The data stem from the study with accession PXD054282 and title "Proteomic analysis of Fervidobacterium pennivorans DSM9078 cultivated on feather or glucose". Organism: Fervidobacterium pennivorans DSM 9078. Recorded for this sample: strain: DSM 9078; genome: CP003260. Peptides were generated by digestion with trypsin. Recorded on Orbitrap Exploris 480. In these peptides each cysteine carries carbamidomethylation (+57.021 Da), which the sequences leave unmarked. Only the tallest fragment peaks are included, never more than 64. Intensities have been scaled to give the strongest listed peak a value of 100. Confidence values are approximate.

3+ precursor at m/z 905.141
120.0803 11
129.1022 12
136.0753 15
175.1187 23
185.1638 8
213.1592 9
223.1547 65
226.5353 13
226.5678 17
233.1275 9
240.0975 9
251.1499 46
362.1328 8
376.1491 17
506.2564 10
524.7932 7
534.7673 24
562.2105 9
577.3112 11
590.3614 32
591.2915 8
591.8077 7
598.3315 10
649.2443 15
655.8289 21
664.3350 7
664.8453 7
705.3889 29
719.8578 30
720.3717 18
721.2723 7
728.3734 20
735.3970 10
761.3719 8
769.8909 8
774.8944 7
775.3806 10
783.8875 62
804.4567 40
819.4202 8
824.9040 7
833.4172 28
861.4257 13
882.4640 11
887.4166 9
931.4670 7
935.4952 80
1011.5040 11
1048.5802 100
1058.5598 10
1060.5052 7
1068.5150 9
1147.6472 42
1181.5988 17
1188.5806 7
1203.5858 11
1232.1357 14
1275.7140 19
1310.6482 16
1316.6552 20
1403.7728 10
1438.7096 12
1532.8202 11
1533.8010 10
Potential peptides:
  HISIFHFEGIEQQVIMVDSISKR, 99%
Modified residues: none
Formula: C122H193N33O35S
Theoretical neutral mass: 2712.4058 Da
Share of listed intensity explained: 71%
Bonds covered: 16 of 22
Source protein: Aminotransferase (Ferpe_1560, H9UDN4)
Position in protein: 216-238
Interpreted peaks:
* 120.0803 = F immonium
* 175.1187 = y1
* 185.1638 = internal VI-CO
* 213.1592 = internal VI
* 223.1547 = a2
* 251.1499 = b2
* 506.2564 = b8^2
* 524.7932 = y9^2
* 534.7673 = b9^2
* 590.3614 = y5
* 598.3315 = b5
* 655.8289 = b11^2
* 705.3889 = y6
* 719.8578 = b12^2
* 735.3970 = b6
* 775.3806 = b13-NH3^2
* 783.8875 = b13^2
* 804.4567 = y7
* 824.9040 = b14-NH3^2
* 833.4172 = b14^2
* 882.4640 = b7
* 935.4952 = y8
* 1011.5040 = b8
* 1048.5802 = y9
* 1068.5150 = b9
* 1147.6472 = y10
* 1181.5988 = b10
* 1232.1357 = y21^2
* 1275.7140 = y11
* 1310.6482 = b11
* 1403.7728 = y12
* 1438.7096 = b12
* 1532.8202 = y13